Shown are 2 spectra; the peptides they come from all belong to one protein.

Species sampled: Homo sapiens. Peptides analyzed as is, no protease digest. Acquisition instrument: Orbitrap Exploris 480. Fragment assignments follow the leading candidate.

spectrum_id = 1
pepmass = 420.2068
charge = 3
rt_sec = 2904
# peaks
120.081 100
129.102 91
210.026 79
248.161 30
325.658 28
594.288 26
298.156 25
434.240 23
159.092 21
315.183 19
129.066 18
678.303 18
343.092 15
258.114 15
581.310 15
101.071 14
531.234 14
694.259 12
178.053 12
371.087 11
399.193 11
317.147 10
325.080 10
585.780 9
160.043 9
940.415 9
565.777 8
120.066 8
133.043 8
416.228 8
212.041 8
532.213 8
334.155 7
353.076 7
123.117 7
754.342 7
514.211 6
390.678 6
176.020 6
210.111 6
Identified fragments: y1 = 120.066, y2 = 248.161, y3 = 434.240, y4 = 581.310, y8 2+ = 565.777, y9 2+ = 594.288, b2 = 129.066, b5 = 531.234, b6 = 678.303, y3-H2O = 416.228, y9-NH3 2+ = 585.780, b5-NH3 = 514.211, a2 = 101.071, internal WK = 315.183, internal FW = 334.155, immonium F = 120.081, immonium C(cam) = 133.043, immonium W = 159.092
Match: AGC[Carbamidomethyl]KNFFWKT (0.99)

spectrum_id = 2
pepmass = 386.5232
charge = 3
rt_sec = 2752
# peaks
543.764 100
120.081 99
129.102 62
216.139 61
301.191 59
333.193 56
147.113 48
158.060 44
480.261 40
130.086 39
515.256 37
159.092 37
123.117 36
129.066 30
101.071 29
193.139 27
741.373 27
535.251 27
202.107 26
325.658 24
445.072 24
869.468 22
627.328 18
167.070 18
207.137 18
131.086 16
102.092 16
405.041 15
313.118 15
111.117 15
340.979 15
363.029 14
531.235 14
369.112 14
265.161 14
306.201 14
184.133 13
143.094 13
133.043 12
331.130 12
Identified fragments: y1 = 147.113, y2 = 333.193, y3 = 480.261, y4 = 627.328, y5 = 741.373, y6 = 869.468, y7 2+ = 515.256, y8 2+ = 543.764, b2 = 129.066, b5 = 531.235, y1-H2O = 129.102, y1-NH3 = 130.086, y8-NH3 2+ = 535.251, a2 = 101.071, immonium F = 120.081, immonium C(cam) = 133.043, immonium W = 159.092
Match: AGC[Carbamidomethyl]KNFFWK (0.99)

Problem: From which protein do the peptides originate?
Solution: Somatostatin (SST, P61278).

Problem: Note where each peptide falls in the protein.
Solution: AGCKNFFWK (103-111), AGCKNFFWKT (103-112).

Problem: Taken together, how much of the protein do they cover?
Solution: Together they cover 10 out of 116 residues (9%).